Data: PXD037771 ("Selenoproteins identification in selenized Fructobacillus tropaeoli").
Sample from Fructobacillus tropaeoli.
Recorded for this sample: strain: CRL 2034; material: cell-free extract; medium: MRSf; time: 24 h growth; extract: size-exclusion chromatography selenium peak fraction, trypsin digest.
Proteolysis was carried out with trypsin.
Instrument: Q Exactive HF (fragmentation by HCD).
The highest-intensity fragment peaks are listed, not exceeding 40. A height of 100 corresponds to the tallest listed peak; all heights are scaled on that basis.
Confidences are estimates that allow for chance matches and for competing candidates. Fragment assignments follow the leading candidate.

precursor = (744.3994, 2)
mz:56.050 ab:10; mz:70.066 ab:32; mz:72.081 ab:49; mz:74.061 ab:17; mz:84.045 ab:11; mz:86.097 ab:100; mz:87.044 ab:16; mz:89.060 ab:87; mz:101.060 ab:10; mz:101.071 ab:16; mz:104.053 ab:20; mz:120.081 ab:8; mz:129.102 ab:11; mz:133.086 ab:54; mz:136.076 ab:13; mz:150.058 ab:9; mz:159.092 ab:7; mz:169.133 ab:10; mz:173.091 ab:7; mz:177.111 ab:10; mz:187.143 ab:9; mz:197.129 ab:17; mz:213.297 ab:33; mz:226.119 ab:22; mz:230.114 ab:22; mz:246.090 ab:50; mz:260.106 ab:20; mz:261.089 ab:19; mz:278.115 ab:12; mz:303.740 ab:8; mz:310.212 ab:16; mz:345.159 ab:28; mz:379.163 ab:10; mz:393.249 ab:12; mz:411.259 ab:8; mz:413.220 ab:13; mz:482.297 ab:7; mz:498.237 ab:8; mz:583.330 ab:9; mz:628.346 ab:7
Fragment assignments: 150.058 y1 +M, 278.115 y2 +Q, 379.163 y3 +T, 246.090 b2 +MN, 345.159 b3 +V, 628.346 b6 +LGL, 260.106 y2-H2O, 261.089 y2-NH3, 498.237 b5-NH3, 169.133 int. PV-CO, 173.091 int. TA, 197.129 int. PV, 230.114 int. TQ, 310.212 int. LPV, 411.259 int. PVIT, 482.297 int. PVITA, 70.066 imm. P, 72.081 imm. V, 74.061 imm. T, 84.045 imm. Q-NH3, 86.097 imm. L/I, 101.071 imm. Q, 104.053 imm. M
Shortlist: {"MNVLGLPVITATQM": "85%"}
Elemental formula: C65H114N16O19S2; Calculated mass: 1486.7888 Da; Precursor mass error: -3.0 ppm; Matched intensity: 60%; Bonds covered: 6 of 13; Taxon: Fructobacillus tropaeoli; Observed mass: 1486.784 Da